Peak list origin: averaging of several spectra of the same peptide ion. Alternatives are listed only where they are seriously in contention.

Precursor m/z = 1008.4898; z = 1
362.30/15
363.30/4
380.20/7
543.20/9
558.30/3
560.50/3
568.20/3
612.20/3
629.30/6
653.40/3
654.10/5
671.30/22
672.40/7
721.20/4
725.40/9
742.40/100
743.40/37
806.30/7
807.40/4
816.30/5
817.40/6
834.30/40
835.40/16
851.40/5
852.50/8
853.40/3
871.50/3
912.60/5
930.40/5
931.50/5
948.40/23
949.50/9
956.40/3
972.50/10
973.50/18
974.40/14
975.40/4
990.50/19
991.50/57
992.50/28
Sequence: HEIYQYR
Match confidence: 0.99
Modified residues: none; Intensity explained: 60%; Bond coverage: 5 of 6
Fragment matches:
m/z 629.30: y4
m/z 742.40: y5
m/z 543.20: b4
m/z 671.30: b5
m/z 834.30: b6
m/z 725.40: y5-NH3
m/z 990.50: parent-H2O
m/z 991.50: parent-NH3
m/z 672.40: b5 M+1
m/z 743.40: y5 M+1
m/z 835.40: b6 M+1

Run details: The sample comes from Gallus gallus. Fragmentation by CID. Fragment m/z values are accurate only to about 0.5.